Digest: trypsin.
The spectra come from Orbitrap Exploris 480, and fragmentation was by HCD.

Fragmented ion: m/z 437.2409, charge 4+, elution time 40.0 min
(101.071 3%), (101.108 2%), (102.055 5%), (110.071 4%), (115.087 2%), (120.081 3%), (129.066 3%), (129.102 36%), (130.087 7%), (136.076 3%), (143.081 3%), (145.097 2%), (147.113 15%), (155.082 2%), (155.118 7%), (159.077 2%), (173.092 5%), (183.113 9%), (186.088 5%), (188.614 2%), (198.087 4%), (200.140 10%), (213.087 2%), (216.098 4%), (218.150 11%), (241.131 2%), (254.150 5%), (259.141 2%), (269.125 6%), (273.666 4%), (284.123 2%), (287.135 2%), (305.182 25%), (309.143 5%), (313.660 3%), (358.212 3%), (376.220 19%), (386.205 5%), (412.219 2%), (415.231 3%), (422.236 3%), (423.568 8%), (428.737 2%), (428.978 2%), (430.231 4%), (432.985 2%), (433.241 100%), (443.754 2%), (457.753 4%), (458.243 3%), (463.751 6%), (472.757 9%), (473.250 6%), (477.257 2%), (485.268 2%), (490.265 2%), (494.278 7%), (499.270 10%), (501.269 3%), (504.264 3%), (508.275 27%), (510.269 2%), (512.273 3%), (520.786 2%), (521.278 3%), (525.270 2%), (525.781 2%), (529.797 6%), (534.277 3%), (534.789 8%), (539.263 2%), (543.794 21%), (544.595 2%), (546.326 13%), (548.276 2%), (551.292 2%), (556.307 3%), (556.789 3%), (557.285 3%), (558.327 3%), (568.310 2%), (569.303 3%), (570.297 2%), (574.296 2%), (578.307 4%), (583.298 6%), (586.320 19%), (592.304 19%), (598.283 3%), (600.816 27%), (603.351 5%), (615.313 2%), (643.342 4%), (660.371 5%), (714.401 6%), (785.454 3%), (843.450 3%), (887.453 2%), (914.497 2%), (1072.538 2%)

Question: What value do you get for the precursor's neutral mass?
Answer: 1744.934 Da, found by subtracting 1.00728 from the m/z and multiplying the difference by 4.

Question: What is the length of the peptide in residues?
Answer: Number of residues: 18.

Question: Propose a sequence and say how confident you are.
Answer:
- KAGESIKETAANIGASAK [99%]

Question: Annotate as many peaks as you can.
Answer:
147.11,y1
218.15,y2
305.18,y3
376.22,y4
188.61,y4++
433.24,y5
546.33,y6
273.67,y6++
660.37,y7
200.14,b2
386.21,b4
586.32,b6
422.24,b8++
472.76,b9++
508.28,b10++
543.79,b11++
600.82,b12++
510.27,b16+++
129.10,y1-H2O
130.09,y1-NH3
358.21,y4-H2O
415.23,y5-H2O
643.34,y7-NH3
183.11,b2-NH3
120.08,b3-H2O++
568.31,b6-H2O
463.75,b9-H2O++
499.27,b10-H2O++
534.79,b11-H2O++
592.30,b12-NH3++
101.11,a1
558.33,a6
432.99,p-NH3++++
101.07,int(AG-CO)
115.09,int(AA-CO)
129.07,int(AG)
143.08,int(AA)
145.10,int(TA-CO)
155.08,int(TA-H2O)
159.08,int(AS)
173.09,int(TA)
186.09,int(AN)
198.09,int(GAS-H2O)
216.10,int(GAS)
287.14,int(GASA)
430.23,int(KETA)
102.06,Imm-E